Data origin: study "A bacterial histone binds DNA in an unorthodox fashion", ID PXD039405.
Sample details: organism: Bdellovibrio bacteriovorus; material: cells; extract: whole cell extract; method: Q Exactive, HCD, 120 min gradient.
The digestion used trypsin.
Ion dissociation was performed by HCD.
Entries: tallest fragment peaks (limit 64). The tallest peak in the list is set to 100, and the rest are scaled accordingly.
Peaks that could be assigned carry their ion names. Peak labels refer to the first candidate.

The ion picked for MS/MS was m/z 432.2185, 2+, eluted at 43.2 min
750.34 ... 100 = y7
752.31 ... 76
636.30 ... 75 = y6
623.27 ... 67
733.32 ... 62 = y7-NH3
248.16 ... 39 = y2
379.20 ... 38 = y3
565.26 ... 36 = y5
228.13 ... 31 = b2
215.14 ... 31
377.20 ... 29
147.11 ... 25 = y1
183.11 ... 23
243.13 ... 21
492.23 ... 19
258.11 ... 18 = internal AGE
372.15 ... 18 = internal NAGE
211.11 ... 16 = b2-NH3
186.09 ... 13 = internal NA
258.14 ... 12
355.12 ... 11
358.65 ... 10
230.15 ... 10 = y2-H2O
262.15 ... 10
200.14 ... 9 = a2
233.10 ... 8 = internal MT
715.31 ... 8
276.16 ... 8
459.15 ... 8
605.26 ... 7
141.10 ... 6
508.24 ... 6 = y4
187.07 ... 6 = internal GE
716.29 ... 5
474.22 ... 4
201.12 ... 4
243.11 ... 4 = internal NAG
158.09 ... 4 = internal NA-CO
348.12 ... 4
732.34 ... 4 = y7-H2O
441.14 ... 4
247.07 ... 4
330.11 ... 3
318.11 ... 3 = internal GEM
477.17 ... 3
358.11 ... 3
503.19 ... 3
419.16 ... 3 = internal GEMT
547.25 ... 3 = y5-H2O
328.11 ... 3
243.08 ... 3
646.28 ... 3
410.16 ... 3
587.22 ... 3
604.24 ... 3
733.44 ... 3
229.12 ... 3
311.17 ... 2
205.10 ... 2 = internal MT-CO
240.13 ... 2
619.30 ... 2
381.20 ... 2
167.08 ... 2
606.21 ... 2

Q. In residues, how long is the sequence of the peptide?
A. Number of residues: 8.

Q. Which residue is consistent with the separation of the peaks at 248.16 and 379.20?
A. Here the gap is 131.04, a match for methionine (M) with its residue mass of 131.04.

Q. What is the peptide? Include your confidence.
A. INAGEMTK [high]
Probably co-isolated: IEMDTEK, 2+, precursor 433.20. Ions: 243.13 = b2, 276.16 = y2, 377.20 = y3, 492.23 = y4, 623.27 = y5, 752.31 = y6